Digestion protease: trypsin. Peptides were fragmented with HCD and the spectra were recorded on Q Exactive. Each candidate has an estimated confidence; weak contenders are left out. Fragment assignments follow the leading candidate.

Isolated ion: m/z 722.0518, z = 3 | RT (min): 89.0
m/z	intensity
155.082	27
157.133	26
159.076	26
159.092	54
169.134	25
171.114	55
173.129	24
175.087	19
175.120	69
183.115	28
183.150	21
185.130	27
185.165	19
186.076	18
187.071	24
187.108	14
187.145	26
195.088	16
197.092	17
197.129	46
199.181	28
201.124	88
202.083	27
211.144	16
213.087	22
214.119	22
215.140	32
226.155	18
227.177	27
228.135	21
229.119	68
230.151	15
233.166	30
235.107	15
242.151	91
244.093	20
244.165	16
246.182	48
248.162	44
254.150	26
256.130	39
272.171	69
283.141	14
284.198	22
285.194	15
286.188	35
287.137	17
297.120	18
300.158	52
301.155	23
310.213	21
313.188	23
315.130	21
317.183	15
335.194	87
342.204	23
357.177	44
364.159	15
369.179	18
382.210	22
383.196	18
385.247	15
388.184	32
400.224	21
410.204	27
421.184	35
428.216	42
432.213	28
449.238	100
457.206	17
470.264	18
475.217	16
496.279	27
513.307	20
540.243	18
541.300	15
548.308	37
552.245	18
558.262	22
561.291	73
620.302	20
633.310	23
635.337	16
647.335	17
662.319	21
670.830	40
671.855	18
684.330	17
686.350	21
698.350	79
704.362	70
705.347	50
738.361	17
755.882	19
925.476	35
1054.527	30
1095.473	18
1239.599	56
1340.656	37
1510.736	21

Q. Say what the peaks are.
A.
b3 242.151
y2 246.182
int(ILG) 284.198
a4 285.194
int(TGQ) 287.137
int(GQE-H2O) 297.120
int(LAD) 300.158
b4 313.188
int(GQE) 315.130
int(DIL) 342.204
int(ENI) 357.177
int(LGLT) 385.247
a5 400.224
b5-H2O 410.204
b5 428.216
a6 513.307
b6 541.300
y5 561.291
y11++ 620.302
y12-NH3++ 662.319
y12++ 670.830
y6 698.350
y14++ 755.882
y8 925.476
y9 1054.527
y11 1239.599
y12 1340.656

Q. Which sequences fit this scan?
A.
  AGLADILGLTGQENIHGEEVK (confident)

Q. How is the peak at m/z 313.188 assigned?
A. The peak at m/z 313.188 is b4: the first 4 residues (AGLA), charge 1+.

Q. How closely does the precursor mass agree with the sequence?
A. We calculate m/z 722.0463, so the error is +7.6 ppm.